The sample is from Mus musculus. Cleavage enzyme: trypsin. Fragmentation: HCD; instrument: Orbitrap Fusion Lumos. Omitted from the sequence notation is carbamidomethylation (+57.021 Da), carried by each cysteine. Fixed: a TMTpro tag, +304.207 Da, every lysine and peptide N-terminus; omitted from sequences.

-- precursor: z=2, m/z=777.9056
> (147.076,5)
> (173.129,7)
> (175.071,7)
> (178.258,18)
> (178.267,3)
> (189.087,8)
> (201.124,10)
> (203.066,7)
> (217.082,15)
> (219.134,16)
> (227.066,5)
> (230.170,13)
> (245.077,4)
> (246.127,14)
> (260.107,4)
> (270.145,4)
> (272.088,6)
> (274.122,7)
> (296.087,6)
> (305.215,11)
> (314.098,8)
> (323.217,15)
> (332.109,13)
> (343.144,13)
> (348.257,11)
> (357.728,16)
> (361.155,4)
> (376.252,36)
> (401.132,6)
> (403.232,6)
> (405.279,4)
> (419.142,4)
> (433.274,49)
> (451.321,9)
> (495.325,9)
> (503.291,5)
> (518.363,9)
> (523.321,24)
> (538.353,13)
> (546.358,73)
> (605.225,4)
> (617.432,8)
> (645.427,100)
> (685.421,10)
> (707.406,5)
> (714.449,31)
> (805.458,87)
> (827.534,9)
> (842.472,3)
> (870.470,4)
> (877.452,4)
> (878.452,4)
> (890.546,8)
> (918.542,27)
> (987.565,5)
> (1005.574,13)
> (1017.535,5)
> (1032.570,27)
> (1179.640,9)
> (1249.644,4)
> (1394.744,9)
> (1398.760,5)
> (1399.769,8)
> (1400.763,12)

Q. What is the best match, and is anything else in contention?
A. QIVCISEDSSL, confident, 99%

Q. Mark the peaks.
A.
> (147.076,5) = int(SS-CO)
> (173.129,7) = none
> (175.071,7) = int(SS)
> (178.258,18) = none
> (178.267,3) = none
> (189.087,8) = int(SE-CO)
> (201.124,10) = y2-H2O+
> (203.066,7) = int(DS)
> (217.082,15) = int(SE)
> (219.134,16) = y2+
> (227.066,5) = int(ED-H2O)
> (230.170,13) = none
> (245.077,4) = int(ED)
> (246.127,14) = int(CI-CO)
> (260.107,4) = int(VC)
> (270.145,4) = none
> (272.088,6) = none
> (274.122,7) = int(CI)
> (296.087,6) = none
> (305.215,11) = intact tag
> (314.098,8) = int(SED-H2O)
> (323.217,15) = none
> (332.109,13) = int(SED)
> (343.144,13) = int(CIS-H2O)
> (348.257,11) = none
> (357.728,16) = none
> (361.155,4) = int(CIS)
> (376.252,36) = none
> (401.132,6) = none
> (403.232,6) = none
> (405.279,4) = a1+
> (419.142,4) = int(SEDS)
> (433.274,49) = b1+
> (451.321,9) = none
> (495.325,9) = none
> (503.291,5) = none
> (518.363,9) = a2+
> (523.321,24) = none
> (538.353,13) = none
> (546.358,73) = b2+
> (605.225,4) = none
> (617.432,8) = a3+
> (645.427,100) = b3+
> (685.421,10) = none
> (707.406,5) = none
> (714.449,31) = none
> (805.458,87) = b4+
> (827.534,9) = none
> (842.472,3) = none
> (870.470,4) = none
> (877.452,4) = none
> (878.452,4) = none
> (890.546,8) = a5+
> (918.542,27) = b5+
> (987.565,5) = b6-H2O+
> (1005.574,13) = b6+
> (1017.535,5) = none
> (1032.570,27) = none
> (1179.640,9) = none
> (1249.644,4) = b8+
> (1394.744,9) = none
> (1398.760,5) = none
> (1399.769,8) = none
> (1400.763,12) = none
Likely also present: AFPSYFSK [z=2] - 451.321 (y1+), 523.321 (b2+), 538.353 (y2+), 685.421 (y3+), 707.406 (b4+), 870.470 (b5+), 1017.535 (b6+), 1032.570 (y6+), 1179.640 (y7+)